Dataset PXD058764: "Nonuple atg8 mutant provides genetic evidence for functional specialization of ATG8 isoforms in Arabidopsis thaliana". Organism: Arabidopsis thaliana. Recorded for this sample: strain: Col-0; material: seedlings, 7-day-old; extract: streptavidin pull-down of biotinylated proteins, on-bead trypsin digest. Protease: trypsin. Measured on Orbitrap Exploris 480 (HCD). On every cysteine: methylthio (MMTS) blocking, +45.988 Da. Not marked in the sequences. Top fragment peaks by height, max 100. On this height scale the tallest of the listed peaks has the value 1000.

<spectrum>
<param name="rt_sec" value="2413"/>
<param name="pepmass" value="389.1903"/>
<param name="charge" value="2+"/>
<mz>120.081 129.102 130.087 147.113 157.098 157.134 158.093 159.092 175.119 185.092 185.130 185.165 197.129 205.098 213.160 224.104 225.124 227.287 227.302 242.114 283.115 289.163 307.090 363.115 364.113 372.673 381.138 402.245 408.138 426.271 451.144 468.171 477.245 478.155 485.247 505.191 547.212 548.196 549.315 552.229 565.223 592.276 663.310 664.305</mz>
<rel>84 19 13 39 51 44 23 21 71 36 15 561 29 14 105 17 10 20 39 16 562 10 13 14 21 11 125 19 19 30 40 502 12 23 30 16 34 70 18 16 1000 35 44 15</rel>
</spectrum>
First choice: IVPSGCR - 99%
Modified residues: only the fixed ones | Chemical formula: C31H56N10O9S2 | Calculated mass: 776.3673 Da | Share of listed intensity explained: 84% | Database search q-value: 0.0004 | Observed mass: 776.366 Da
Marked peaks: y1 (175.119) | y3 (381.138) | y4 (468.171) | y5 (565.223) | y5^2 (283.115) | b2 (213.160) | y1-NH3 (158.093) | y2-NH3 (307.090) | y3-NH3 (364.113) | y4-NH3 (451.144) | y5-H2O (547.212) | y5-NH3 (548.196) | a2 (185.165) | int(PS-CO) (157.098) | int(PS) (185.092) | int(VP) (197.129) | int(PSG-H2O) (224.104) | int(PSG) (242.114)